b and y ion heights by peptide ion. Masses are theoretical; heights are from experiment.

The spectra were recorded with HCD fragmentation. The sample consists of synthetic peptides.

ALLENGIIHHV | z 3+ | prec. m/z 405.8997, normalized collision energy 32
118.09=7.8 y1;
185.13=27.1 b2;
253.15=3.4 y4^2;
255.15=100.0 y2;
298.21=2.5 b3;
338.20=3.4 y6^2;
392.20=63.6 y3;
395.22=3.9 y7^2;
427.26=2.1 b4;
459.74=2.5 y8^2;
505.29=35.9 y4;
516.29=2.0 y9^2;
618.37=5.5 y5;
675.39=20.1 y6;
789.44=35.3 y7;
918.48=14.3 y8

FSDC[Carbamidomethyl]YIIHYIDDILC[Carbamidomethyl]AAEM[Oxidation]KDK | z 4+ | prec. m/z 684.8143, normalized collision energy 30
147.11=10.3 y1;
235.11=60.7 b2;
262.14=8.8 y2;
269.14=2.3 y4^2;
333.66=1.1 y5^2;
350.13=9.6 b3;
369.18=6.3 y6^2;
390.23=6.1 y3;
404.70=10.5 y7^2;
484.71=33.3 y8^2;
510.17=3.5 b4;
518.73=6.2 b8^2;
537.27=12.1 y4;
541.25=23.1 y9^2;
597.80=10.1 y10^2;
600.26=4.4 b9^2;
613.29=15.7 y15^3;
650.98=6.5 y16^3;
655.31=11.2 y11^2;
656.81=3.4 b10^2;
666.31=17.3 y5;
673.23=4.9 b5;
688.68=6.6 y17^3;
712.82=8.9 y12^2;
714.32=4.2 b11^2;
737.35=36.4 y6;
743.03=15.2 y18^3;
769.37=9.4 y13^2;
771.83=40.5 b12^2;
786.31=5.8 b6;
796.37=22.2 y19^3;
808.39=38.5 y7;
828.37=5.4 b13^2;
834.72=62.9 y20^3;
850.90=22.8 y14^2;
863.73=72.7 y21^3;
864.05=100.0 b21^3;
884.92=1.4 b14^2;
899.40=3.2 b7;
919.43=27.4 y15^2;
968.42=49.5 y8;
975.97=14.4 y16^2;
1032.51=8.6 y17^2;
1036.46=1.8 b8;
1081.50=15.4 y9;
1114.04=6.8 y18^2;
1194.06=1.4 y19^2;
1199.52=2.0 b9;
1312.60=1.7 b10;
1424.64=2.9 y12;
1537.72=1.3 y13;
1542.66=5.9 b12;
1655.74=1.5 b13

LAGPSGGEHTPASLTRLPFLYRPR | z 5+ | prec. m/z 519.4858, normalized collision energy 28
175.12=4.4 y1;
185.13=100.0 b2;
242.15=16.8 b3;
272.17=4.6 y2;
563.00=59.3 y14^3;
591.34=8.0 y4;
596.68=29.7 y15^3;
642.37=26.9 y16^3;
704.39=16.7 y18^3;
723.40=39.2 y19^3;
752.41=61.8 y20^3;
784.76=8.1 y21^3;
843.99=21.9 y14^2

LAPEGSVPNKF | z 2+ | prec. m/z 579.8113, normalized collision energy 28
166.09=1.1 y1;
185.13=4.7 b2;
282.18=0.2 b3;
294.18=1.6 y2;
408.22=0.4 y3;
411.22=0.3 b4;
468.25=0.2 b5;
487.75=100.0 y9^2;
505.28=9.0 y4;
523.27=3.5 y10^2;
555.28=0.3 b6;
604.35=0.7 y5;
654.35=0.7 b7;
691.38=0.5 y6;
748.40=4.8 y7;
865.44=0.1 b9;
877.44=2.1 y8;
974.49=7.1 y9;
1045.53=0.6 y10

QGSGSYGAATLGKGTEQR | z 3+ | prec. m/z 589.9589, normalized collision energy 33
175.12=17.6 y1;
186.09=32.7 b2;
273.12=10.4 b3;
303.18=21.6 y2;
330.14=2.3 b4;
359.70=3.5 y6^2;
388.21=13.6 y7^2;
432.22=2.7 y3;
444.75=7.9 y8^2;
495.27=15.5 y9^2;
530.79=18.3 y10^2;
533.27=7.6 y4;
566.31=18.2 y11^2;
589.79=73.4 b13^2;
590.29=100.0 y5;
594.82=91.7 y12^2;
676.35=88.7 y13^2;
718.38=9.0 y6;
719.87=42.3 y14^2;
733.35=3.9 b16^2;
748.38=88.4 y15^2;
775.41=58.4 y7;
791.89=26.6 y16^2;
820.41=27.2 y17^2;
880.38=12.6 b10;
888.49=19.2 y8;
989.54=17.8 y9;
1060.57=10.6 y10;
1131.61=3.2 y11;
1188.63=10.5 y12

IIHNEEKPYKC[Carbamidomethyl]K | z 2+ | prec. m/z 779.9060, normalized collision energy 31
307.14=44.7 y2;
364.23=38.2 b3;
435.24=7.5 y3;
478.28=8.0 b4;
598.29=9.3 y9^2;
598.30=9.3 y4;
607.32=9.9 b5;
666.82=100.0 y10^2;
695.35=31.9 y5;
706.85=8.9 b11^2;
723.36=20.6 y11^2;
736.36=14.0 b6;
823.45=8.7 y6;
864.46=11.3 b7;
952.49=7.2 y7;
1081.53=14.2 y8;
1124.57=6.4 b9;
1195.58=29.5 y9;
1252.67=12.2 b10;
1332.64=12.8 y10

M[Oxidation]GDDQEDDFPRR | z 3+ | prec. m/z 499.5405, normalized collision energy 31
175.12=12.5 y1;
205.06=8.8 b2;
214.64=5.1 y3^2;
288.17=100.0 y4^2;
320.09=3.5 b3;
345.69=47.6 y5^2;
403.20=29.1 y6^2;
428.27=4.1 y3;
467.72=31.8 y7^2;
531.75=30.6 y8^2;
575.34=19.7 y4;
589.27=53.3 y9^2;
646.78=30.0 y10^2;
675.29=58.9 y11^2;
690.37=2.9 y5

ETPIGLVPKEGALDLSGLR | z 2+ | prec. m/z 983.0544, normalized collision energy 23
175.12=2.2 y1;
545.34=17.4 y5;
611.34=14.8 b6;
710.41=64.2 b7;
762.94=19.6 y15^2;
868.01=74.5 y17^2;
901.51=7.9 y9;
918.53=20.3 y18^2;
1030.55=3.2 y10;
1255.70=100.0 y12;
1354.77=12.0 y13;
1420.77=13.4 b14

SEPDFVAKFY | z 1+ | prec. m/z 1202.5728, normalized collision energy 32
182.08=3.8 y1;
217.08=31.3 b2;
314.13=7.8 b3;
329.15=47.8 y2;
429.16=26.7 b4;
457.24=85.5 y3;
528.28=56.7 y4;
576.23=100.0 b5;
627.35=10.0 y5;
675.30=50.0 b6;
746.34=25.0 b7;
774.42=9.0 y6;
874.43=5.5 b8;
986.50=23.7 y8;
1021.50=54.2 b9

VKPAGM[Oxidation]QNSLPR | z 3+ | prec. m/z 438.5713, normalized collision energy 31
136.59=3.6 y2^2;
175.12=29.1 y1;
228.17=34.6 b2;
272.17=100.0 y2;
300.66=3.6 b6^2;
385.26=34.5 y3;
431.22=2.1 y7^2;
453.28=3.4 b5;
459.73=2.4 y8^2;
472.29=100.0 y4;
495.25=6.1 y9^2;
543.77=46.9 y10^2;
586.33=56.2 y5;
600.32=5.9 b6;
607.82=10.2 y11^2;
714.39=31.7 y6;
728.38=3.1 b7;
861.42=2.5 y7;
918.45=22.4 y8;
929.45=1.6 b9;
989.48=17.5 y9

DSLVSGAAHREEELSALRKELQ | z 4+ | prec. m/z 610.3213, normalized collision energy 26
147.08=4.2 y1;
203.07=7.8 b2;
260.16=1.1 y2;
316.15=14.2 b3;
415.22=5.6 b4;
472.78=0.3 y8^2;
502.25=1.4 b5;
529.32=1.2 y9^2;
534.29=0.6 y13^3;
579.98=1.3 y14^3;
593.84=0.4 y10^2;
603.66=3.1 y15^3;
627.34=2.8 y16^3;
641.33=0.2 b18^3;
646.34=19.8 y17^3;
675.36=100.0 y18^3;
708.38=64.2 y19^3;
722.89=0.2 y12^2;
727.04=0.4 b20^3;
746.07=14.3 y20^3;
764.74=0.8 b21^3;
775.08=0.6 y21^3;
786.48=0.4 y6;
869.47=0.3 y14^2;
904.98=0.3 y15^2;
944.55=0.4 y8;
969.01=0.4 y17^2;
1012.53=0.9 y18^2

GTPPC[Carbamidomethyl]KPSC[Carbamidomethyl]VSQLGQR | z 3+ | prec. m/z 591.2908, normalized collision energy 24
159.08=13.3 b2;
175.12=2.2 y1;
256.13=1.0 b3;
303.18=0.9 y2;
344.69=2.4 y6^2;
360.20=10.8 y3;
473.28=6.8 y4;
493.22=1.6 b9^2;
542.75=1.7 b10^2;
566.28=2.5 y10^2;
601.34=5.7 y5;
630.33=1.9 y11^2;
641.31=1.2 b6;
688.37=16.8 y6;
706.84=1.0 b13^2;
710.35=3.6 y12^2;
758.87=53.7 y13^2;
787.44=3.8 y7;
799.38=1.5 b15^2;
807.40=100.0 y14^2;
947.47=0.7 y8;
1034.50=1.2 y9;
1084.49=1.1 b10;
1131.56=3.2 y10

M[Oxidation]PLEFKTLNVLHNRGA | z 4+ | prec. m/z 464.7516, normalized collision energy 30
245.10=5.6 b2;
277.64=27.5 y5^2;
303.18=3.3 y3;
331.86=1.4 y9^3;
334.19=13.0 y6^2;
358.18=6.6 b3;
365.54=3.6 y10^3;
383.72=6.8 y7^2;
408.24=8.4 y11^3;
417.22=42.9 y4;
432.22=3.5 b7^2;
440.74=37.9 y8^2;
457.26=32.3 y12^3;
487.22=7.9 b4;
488.76=2.4 b8^2;
497.28=35.3 y9^2;
500.28=16.6 y13^3;
537.97=18.7 y14^3;
545.78=4.3 b9^2;
547.81=76.5 y10^2;
554.28=100.0 y5;
570.32=56.6 y15^3;
595.32=2.5 b10^2;
611.85=15.5 y11^2;
634.29=2.8 b5;
667.36=34.5 y6;
685.39=14.5 y12^2;
749.91=14.4 y13^2;
766.43=6.0 y7;
806.45=6.6 y14^2;
880.47=9.1 y8;
993.56=2.1 y9;
1094.61=1.7 y10

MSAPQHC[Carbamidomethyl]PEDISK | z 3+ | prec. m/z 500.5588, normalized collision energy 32
147.11=13.6 y1;
219.08=13.2 b2;
234.14=28.3 y2;
290.12=2.4 b3;
344.68=2.0 y6^2;
347.23=16.8 y3;
424.69=2.8 y7^2;
462.26=6.2 y4;
493.22=17.8 y8^2;
557.25=3.7 y9^2;
591.30=3.2 y5;
605.78=100.0 y10^2;
641.30=26.8 y11^2;
684.81=36.9 y12^2;
688.35=38.1 y6;
848.38=24.5 y7;
985.44=27.1 y8;
1113.50=3.0 y9;
1210.55=3.8 y10